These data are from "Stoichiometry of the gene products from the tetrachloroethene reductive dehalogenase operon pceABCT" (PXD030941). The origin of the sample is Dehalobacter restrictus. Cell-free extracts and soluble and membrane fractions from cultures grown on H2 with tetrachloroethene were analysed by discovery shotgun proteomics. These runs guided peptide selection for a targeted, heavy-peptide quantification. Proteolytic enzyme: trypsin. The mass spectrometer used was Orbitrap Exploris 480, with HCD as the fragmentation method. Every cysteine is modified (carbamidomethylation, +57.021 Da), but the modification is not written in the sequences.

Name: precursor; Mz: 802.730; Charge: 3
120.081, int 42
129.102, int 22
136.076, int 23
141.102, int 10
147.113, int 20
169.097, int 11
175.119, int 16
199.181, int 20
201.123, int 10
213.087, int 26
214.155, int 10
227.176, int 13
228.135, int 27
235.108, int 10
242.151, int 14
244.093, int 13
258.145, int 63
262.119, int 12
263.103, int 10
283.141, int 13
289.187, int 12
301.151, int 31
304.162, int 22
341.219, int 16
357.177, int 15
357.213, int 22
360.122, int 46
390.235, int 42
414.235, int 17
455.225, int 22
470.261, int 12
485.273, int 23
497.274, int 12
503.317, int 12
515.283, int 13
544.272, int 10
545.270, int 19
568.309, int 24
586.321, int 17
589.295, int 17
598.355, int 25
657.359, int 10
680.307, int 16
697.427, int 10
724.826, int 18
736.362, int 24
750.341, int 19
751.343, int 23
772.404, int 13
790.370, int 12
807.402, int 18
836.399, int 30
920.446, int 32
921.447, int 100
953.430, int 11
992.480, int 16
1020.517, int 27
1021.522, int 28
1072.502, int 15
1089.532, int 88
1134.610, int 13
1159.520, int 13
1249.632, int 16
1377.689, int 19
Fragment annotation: y1 147.113, y5 589.295, y6 736.362, y7 807.402, y8 921.447, y9 992.480, y10 1089.532, y10^2 545.270, y13^2 724.826, b3 258.145, b4 357.213, b5 485.273, b6 598.355, b7 697.427, y1-H2O 129.102, y7-NH3 790.370, y10-NH3 1072.502, internal PAN 283.141, internal IVQ 341.219, internal PDM[Oxidation] 360.122, F immonium 120.081
Possible sequences:
* SGIVQIVFNPDM[Oxidation]PANAFNQAEK, probability 99%
Chemical formula: C106H164N28O34S; Calculated mass: 2405.1685 Da; Explained intensity: 45%; Backbone bonds with an ion: 13 of 21; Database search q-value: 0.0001; Residues the ladder does not order: S1-I3, F8-N9, P10-M12, N18-E21